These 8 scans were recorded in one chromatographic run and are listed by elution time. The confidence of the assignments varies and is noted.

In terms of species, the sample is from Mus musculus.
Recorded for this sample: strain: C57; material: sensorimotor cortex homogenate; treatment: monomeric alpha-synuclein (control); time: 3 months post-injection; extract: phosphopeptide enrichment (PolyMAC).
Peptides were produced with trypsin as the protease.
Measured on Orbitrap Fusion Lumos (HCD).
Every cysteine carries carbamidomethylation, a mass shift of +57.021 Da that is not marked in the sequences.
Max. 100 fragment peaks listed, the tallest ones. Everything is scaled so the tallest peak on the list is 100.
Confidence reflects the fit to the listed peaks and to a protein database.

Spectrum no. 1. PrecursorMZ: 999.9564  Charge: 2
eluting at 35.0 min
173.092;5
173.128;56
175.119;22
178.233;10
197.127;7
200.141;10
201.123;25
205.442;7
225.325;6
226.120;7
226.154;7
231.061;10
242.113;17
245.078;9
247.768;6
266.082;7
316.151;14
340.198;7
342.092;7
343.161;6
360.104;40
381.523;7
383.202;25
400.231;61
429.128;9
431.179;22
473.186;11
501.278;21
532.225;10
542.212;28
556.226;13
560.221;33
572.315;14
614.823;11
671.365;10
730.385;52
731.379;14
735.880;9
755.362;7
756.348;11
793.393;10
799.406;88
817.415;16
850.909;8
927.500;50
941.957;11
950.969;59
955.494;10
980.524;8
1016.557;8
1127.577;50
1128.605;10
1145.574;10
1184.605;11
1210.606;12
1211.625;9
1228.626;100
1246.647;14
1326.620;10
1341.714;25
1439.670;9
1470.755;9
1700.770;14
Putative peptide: SIDDEITEAKS(+79.97)GTATPQR [high]
Chemical formula: C78H132N23O36P
Theoretical neutral mass: 1997.8943 Da
Precursor error: +2.0 ppm
Ion assignments:
1228.626: y12-H3PO4
799.406: y8-H3PO4
400.231: y3
950.969: prec-H3PO4^2
173.128: a2
730.385: y7
927.500: y9-H3PO4
1127.577: y11-H3PO4
360.104: internal DDE
560.221: b5
542.212: b5-H2O
201.123: b2
383.202: y3-NH3
1341.714: y13-H3PO4
431.179: b4
175.119: y1
501.278: y4
572.315: y5
316.151: b3
473.186: internal IDDE
756.348: b7-H2O
614.823: y12-H3PO4^2
231.061: internal DD
532.225: a5
671.365: y13-H3PO4^2
793.393: y15-H3PO4^2
200.141: internal AK
1470.755: y14-H3PO4
245.078: internal DE
735.880: y14-H3PO4^2
850.909: y16-H3PO4^2
226.120: internal PQ
342.092: internal DDE-H2O
173.092: internal TA

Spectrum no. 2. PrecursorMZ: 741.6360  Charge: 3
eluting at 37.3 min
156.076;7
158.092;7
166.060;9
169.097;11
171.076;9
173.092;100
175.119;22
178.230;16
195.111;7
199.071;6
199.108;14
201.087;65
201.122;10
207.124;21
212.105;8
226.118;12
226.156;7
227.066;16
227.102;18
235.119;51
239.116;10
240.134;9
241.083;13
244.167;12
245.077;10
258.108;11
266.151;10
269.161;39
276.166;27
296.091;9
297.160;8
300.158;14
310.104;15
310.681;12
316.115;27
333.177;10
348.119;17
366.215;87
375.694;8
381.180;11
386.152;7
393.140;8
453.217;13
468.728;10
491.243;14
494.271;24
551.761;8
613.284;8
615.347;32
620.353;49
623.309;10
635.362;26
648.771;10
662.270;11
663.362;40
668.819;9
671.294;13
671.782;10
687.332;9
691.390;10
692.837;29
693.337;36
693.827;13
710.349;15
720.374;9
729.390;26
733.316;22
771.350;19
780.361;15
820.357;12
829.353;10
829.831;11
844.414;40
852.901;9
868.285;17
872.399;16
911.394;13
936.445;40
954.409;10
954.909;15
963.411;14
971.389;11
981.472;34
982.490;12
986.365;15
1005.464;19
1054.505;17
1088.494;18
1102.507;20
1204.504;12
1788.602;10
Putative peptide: AEDSYTSQHTS(+79.97)PESEGAPHL [high]
Chemical formula: C89H132N25O40P
Theoretical neutral mass: 2221.8801 Da
Precursor error: +2.7 ppm
Ion assignments:
173.092: a2
366.215: y3
201.087: b2
936.445: y9
269.161: y2
316.115: b3
494.271: y5
1005.464: y10-H3PO4
954.909: y17^2+i
710.349: y7
780.361: y15-H3PO4^2
226.118: internal GAP
1204.504: y11
820.357: y15-H2O^2
662.270: y12-H2O^2
258.108: internal EGA
468.728: y9^2
829.353: y15^2
954.409: y17^2
623.309: y6

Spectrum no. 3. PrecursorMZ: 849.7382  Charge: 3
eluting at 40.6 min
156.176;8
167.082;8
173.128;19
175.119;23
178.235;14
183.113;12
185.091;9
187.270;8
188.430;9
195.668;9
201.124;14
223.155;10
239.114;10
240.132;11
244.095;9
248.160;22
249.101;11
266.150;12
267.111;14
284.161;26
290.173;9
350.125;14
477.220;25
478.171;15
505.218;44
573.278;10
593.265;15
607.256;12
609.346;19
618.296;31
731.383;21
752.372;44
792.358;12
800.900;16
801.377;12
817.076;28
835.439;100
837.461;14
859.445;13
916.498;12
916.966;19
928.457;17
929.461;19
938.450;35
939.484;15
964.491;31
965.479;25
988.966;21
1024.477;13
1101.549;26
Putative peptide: (-17.03)-QQQHLLQSPVS(+79.97)HHEPESPHLR [high]; else (-17.03)-QQQHLLQS(+79.97)PVSHHEPESPHLR [very low]
Chemical formula: C107H164N35O36P
Theoretical neutral mass: 2546.1816 Da
Precursor error: +4.4 ppm
Ion assignments for the first candidate:
835.439: y7
752.372: y13-H3PO4^2
505.218: b4
964.491: y8
618.296: b5
817.076: prec-H3PO4^3
284.161: internal SPV
1101.549: y9
477.220: a4
175.119: y1
731.383: b6
929.461: b8-NH3
609.346: y5
928.457: b8-H2O
267.111: internal HE
859.445: b7
266.150: internal SPV-H2O
801.377: y13^2
792.358: b13^2
239.114: internal HE-CO
185.091: internal SP
167.082: internal SP-H2O

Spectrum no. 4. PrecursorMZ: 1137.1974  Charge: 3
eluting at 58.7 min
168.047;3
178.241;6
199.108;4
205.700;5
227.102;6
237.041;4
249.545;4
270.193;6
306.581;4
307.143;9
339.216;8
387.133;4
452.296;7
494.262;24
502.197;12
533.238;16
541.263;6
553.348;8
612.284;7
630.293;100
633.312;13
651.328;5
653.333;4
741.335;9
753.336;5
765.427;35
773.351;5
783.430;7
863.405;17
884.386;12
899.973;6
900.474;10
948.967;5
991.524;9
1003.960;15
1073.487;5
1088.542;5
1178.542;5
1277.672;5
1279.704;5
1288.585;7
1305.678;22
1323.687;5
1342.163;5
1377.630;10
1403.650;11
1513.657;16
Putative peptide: RLS(+79.97)LTPDPEKGEPPALDPESQGGEAQPPECK [high]
Chemical formula: C141H226N39O55PS
Theoretical neutral mass: 3408.5545 Da
Precursor error: +4.7 ppm
Ion assignments:
630.293: y5
765.427: b7-H3PO4
494.262: internal PPALD
1305.678: b12-H3PO4
863.405: b7
1513.657: y14
533.238: y4
1003.960: y19^2
633.312: b5-H2O
1403.650: b12
900.474: b17-H3PO4^2+i
991.524: b9-H3PO4
307.143: y2
339.216: b3-H3PO4
553.348: b5-H3PO4
452.296: b4-H3PO4
612.284: y5-H2O
541.263: internal PEKGE
227.102: internal PE
899.973: b17-H3PO4^2
270.193: b2
948.967: b17^2
651.328: b5
387.133: internal PEC
199.108: internal TP

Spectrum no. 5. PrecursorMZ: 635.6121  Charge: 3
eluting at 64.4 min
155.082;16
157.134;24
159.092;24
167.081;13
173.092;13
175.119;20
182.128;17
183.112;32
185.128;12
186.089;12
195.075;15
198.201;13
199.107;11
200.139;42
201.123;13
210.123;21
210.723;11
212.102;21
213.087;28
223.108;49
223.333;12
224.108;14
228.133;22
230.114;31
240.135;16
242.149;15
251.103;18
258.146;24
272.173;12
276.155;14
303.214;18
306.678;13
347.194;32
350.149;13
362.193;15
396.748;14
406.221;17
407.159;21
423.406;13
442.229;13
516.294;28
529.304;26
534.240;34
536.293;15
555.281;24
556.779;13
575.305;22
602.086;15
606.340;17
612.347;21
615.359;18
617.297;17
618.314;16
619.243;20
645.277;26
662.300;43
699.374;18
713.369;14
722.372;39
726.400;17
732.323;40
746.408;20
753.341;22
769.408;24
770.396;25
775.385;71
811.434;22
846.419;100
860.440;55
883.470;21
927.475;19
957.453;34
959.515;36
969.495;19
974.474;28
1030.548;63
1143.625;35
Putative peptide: SYSS(+79.97)PDITQALQEEEK [moderate]; else SYS(+79.97)SPDITQALQEEEK [very low]
Ion assignments for the first candidate:
846.419: y7
775.385: y6
223.108: a2
662.300: y5
732.323: b7-H3PO4
957.453: y8-NH3
534.240: y4
974.474: y8
645.277: y5-NH3
555.281: internal PDITQ
258.146: y2-H2O
407.159: b4-H3PO4
251.103: b2
276.155: y2
442.229: internal ALQE
Likely co-fragmented peptide: KLAVNMVPFPR (2+), giving y1 175.119, y2 272.173, y4 516.294, y5 615.359, y7 860.440, y8 959.515, y9 1030.548

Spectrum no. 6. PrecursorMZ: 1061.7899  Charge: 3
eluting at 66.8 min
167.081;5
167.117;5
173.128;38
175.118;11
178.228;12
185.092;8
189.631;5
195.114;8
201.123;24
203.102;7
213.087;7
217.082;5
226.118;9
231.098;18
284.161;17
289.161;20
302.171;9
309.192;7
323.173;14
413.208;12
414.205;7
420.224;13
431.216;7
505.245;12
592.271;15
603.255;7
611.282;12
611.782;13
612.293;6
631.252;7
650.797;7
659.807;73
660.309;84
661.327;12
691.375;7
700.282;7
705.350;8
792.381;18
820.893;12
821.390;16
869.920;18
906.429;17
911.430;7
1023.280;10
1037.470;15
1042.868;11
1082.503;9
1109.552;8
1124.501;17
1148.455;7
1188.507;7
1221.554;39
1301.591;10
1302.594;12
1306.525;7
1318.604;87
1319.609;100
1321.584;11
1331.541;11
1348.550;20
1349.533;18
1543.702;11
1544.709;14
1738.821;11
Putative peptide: SLTEMSSDFGHSS(+79.97)PPPQPPSMNSLSSENR [very low]; else SLTEMS(+79.97)SDFGHSSPPPQPPSMNSLSSENR [very low]; else SLTEMSS(+79.97)DFGHSSPPPQPPSMNSLSSENR [very low]; else SLTEMSSDFGHS(+79.97)SPPPQPPSMNSLSSENR [very low]
Ion assignments for the first candidate:
1319.609: y12+i
1318.604: y12
660.309: y12^2+i
659.807: y12^2
1221.554: y11
173.128: a2
201.123: b2
1348.550: b13-H3PO4
289.161: y2
792.381: y7
231.098: internal TE
906.429: y8
284.161: b3-H2O
1124.501: y10
821.390: y15^2+i
1037.470: y9
592.271: y5
323.173: internal PPQ
1544.709: y14+i
611.782: y11^2+i
420.224: internal PPPQ
1302.594: y12-NH3+i
611.282: y11^2
820.893: y15^2
505.245: y4
413.208: b4-H2O
175.118: y1
1331.541: b25-NH3^2
1543.702: y14
1301.591: y12-NH3
226.118: internal PQ
302.171: b3
185.092: internal PS
195.114: internal PP
705.350: y6
431.216: b4
650.797: y12-H2O^2
213.087: internal TE-H2O
631.252: b12-H2O^2
203.102: internal TE-CO
217.082: internal SE
167.117: internal PP-CO
167.081: internal PS-H2O

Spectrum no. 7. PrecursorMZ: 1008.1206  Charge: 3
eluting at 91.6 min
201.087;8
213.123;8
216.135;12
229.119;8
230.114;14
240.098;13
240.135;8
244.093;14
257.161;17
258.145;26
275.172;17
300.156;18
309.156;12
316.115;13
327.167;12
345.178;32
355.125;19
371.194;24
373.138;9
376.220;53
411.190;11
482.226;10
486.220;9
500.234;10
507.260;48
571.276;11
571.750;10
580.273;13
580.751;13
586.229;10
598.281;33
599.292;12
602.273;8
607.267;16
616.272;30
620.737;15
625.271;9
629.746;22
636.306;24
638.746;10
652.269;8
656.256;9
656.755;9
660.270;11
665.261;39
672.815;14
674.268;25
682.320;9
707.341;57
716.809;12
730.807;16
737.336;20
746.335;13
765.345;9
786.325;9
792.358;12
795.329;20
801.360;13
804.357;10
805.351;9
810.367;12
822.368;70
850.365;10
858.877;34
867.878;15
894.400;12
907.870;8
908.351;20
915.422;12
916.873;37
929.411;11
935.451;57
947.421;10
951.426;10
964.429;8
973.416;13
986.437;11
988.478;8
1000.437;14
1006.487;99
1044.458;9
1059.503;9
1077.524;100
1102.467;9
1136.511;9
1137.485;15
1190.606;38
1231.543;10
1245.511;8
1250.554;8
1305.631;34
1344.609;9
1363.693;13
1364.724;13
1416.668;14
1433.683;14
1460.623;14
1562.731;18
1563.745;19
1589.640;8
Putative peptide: KSEPSS(+79.97)PDHGSSAIEQDLAALDAEMTQK [moderate]; else KSEPS(+79.97)SPDHGSSAIEQDLAALDAEMTQK [very low]
Ion assignments for the first candidate:
1077.524: y10
1006.487: y9
822.368: y7
935.451: y8
707.341: y6
376.220: y3
507.260: y4
665.261: b13-H2O^2
1190.606: y11
916.873: b17^2
1305.631: y12
598.281: b6-H3PO4
345.178: b3
258.145: y2-NH3
674.268: b13^2
371.194: internal IEQ
636.306: y5
629.746: b12-H2O^2
908.351: b8
795.329: b15^2
355.125: internal EQD-H2O
1563.745: y14+i
300.156: internal DLA
1562.731: y14
257.161: y2-H2O
275.172: y2
730.807: b14^2
867.878: b17-H3PO4^2
1460.623: b14
1416.668: y13-NH3
244.093: internal QD
230.114: internal TQ
1433.683: y13
316.115: internal DAE
746.335: b15-H3PO4^2
973.416: b18^2
810.367: b8-H3PO4
216.135: b2
327.167: b3-H2O
947.421: b9-H3PO4
586.229: b11-H2O^2
638.746: b12^2
804.357: y7-H2O
1044.458: b20^2
373.138: internal EQD
1059.503: y10-H2O
486.220: internal IEQD
786.325: b15-H2O^2
625.271: b13-H3PO4^2
805.351: y7-NH3
907.870: b17-H2O^2
988.478: y9-H2O
1589.640: b15
201.087: internal AE
229.119: internal DL

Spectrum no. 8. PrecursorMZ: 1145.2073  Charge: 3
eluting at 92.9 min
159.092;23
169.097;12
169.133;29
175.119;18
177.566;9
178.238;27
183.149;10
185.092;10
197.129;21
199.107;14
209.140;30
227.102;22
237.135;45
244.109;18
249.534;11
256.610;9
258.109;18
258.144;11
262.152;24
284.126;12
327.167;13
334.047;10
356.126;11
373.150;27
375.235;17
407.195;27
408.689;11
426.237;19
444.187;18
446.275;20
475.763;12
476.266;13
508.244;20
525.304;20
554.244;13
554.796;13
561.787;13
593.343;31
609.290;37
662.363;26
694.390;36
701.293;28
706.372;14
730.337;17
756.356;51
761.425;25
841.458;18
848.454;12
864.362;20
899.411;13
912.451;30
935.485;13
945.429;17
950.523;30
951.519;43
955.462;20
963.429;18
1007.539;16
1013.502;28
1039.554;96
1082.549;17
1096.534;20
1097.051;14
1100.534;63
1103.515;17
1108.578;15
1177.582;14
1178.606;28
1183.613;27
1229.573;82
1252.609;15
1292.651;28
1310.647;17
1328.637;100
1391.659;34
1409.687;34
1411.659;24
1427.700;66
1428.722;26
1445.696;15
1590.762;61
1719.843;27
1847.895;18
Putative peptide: HVPASAVVSSAMNSAPVLGTS(+79.97)PSS(+79.97)PTFTFALSR [high]
Chemical formula: C144H231N39O52P2S
Theoretical neutral mass: 3432.5826 Da
Precursor error: +5.1 ppm
Ion assignments:
1039.554: y9
237.135: b2
694.390: y6
1391.659: b15-H2O
1409.687: b15
593.343: y5
209.140: a2
1292.651: y12-H3PO4
662.363: b7
761.425: b8
262.152: y2
525.304: internal PASAVV
446.275: y4
426.237: internal PASAV
175.119: y1
841.458: y7
375.235: y3
730.337: y13-H3PO4^2
1108.578: y10-H3PO4
1445.696: b29-H3PO4^2
935.485: b10
554.796: y10-H3PO4^2
327.167: internal PASA
848.454: b9
258.144: internal SAV
Likely co-fragmented peptide: WGEAGAEYVVESTGVFTTMEK (2+), giving b2 244.109, b3 373.150, y3 407.195, b4 444.187, y4 508.244, y5 609.290, b7 701.293, y6 756.356, y8 912.451, y9 1013.502, y10 1100.534, y11 1229.573, y12 1328.637, y13 1427.700